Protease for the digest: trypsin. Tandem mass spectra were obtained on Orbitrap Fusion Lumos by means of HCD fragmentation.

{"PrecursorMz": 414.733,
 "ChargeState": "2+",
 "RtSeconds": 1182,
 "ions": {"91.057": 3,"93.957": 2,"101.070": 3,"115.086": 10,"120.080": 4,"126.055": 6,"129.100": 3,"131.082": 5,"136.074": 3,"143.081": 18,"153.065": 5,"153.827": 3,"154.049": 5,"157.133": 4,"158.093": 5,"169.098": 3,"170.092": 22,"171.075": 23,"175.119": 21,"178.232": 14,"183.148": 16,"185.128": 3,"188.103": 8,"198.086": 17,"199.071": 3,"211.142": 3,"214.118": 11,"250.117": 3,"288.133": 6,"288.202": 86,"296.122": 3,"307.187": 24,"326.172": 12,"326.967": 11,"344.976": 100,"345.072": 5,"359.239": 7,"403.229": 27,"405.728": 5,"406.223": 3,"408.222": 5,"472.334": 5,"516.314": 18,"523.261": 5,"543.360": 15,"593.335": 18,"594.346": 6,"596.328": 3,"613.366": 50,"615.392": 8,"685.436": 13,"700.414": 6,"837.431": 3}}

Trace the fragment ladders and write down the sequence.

Precursor neutral mass is 827.451 Da (m/z 414.733, charge state 2+).

For the y series, read from the C-terminus and start from water plus a proton (19.018):
y1 175.119: +156.101 = R
y2 288.202: +113.083 = L/I
y3 403.229: +115.027 = D
y4 516.314: +113.085 = L/I
y5 613.366: +97.052 = P
MH+ exceeds the last y ion by 215.09, corresponding to possibly N + T, or Q + S

These steps get as far as (215.09 Da)PLDLR, leaving the gaps open. Any L could be I.

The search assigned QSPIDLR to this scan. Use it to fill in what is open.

The gap of 215.09 is QS, calculated 215.091.
The peptide's calculated mass is 827.450 Da.

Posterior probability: 0.98
Ion assignments: {"101.070": "a(1)", "158.093": "y(1)-NH3", "175.119": "y(1)", "183.148": "int(PI-CO)", "188.103": "a(2)", "198.086": "b(2)-H2O", "199.071": "b(2)-NH3", "211.142": "int(PI)", "288.202": "y(2)", "296.122": "b(3)-NH3", "307.187": "y(5) 2+", "326.172": "int(PID)", "403.229": "y(3)", "405.728": "p-H2O 2+", "406.223": "p-NH3 2+", "408.222": "b(4)-H2O", "516.314": "y(4)", "613.366": "y(5)"}